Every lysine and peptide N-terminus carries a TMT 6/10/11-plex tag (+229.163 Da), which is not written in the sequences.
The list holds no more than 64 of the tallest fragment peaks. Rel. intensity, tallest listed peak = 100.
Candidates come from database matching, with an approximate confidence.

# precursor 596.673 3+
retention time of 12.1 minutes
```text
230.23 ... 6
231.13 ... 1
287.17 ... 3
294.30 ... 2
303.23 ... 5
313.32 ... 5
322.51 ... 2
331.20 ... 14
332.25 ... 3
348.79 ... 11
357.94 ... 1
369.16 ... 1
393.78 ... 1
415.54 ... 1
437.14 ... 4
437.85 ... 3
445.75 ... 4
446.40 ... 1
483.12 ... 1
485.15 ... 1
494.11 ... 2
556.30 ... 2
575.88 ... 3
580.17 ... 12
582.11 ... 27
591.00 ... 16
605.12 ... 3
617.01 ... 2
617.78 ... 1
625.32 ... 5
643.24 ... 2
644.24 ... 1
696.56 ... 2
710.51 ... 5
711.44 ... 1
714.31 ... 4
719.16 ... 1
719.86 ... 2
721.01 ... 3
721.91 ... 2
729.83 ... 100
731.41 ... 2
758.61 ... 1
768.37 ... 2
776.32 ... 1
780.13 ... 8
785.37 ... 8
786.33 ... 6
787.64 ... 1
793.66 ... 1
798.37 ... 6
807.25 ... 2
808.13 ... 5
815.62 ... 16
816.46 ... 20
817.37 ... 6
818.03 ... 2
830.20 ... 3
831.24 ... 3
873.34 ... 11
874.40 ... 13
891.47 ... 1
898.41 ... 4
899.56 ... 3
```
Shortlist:
- TPGASAALPGRPGGPPR, probability 0.99
PTMs: only the fixed ones; Formula: C75[13C]4H131N24[15N]O22; Theoretical neutral mass: 1787.0005 Da; Source protein: Codanin-1 (CDAN1, Q8IWY9); Observed mass: 1786.997 Da; Order not shown by the fragments: P2-A4, S5-A6, P9-R11, P12-G14, P15-R17
Labelled peaks:
729.83  y16++
591.00  prec-H2O+++
331.20  b1
580.17  y6
873.34  y9-NH3
785.37  b7
303.23  a1
710.51  b14++
625.32  b5-H2O
445.75  y9++
898.41  b8
714.31  b6
617.01  y13++

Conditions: Biological source: Homo sapiens. Sample conditions: material: nuclear lysate; extract: streptavidin enrichment of biotin-tagged chromatin proteins. The proteins underwent trypsin digestion. Acquired on LTQ Orbitrap with CID. Fragment m/z values are accurate only to about 0.5.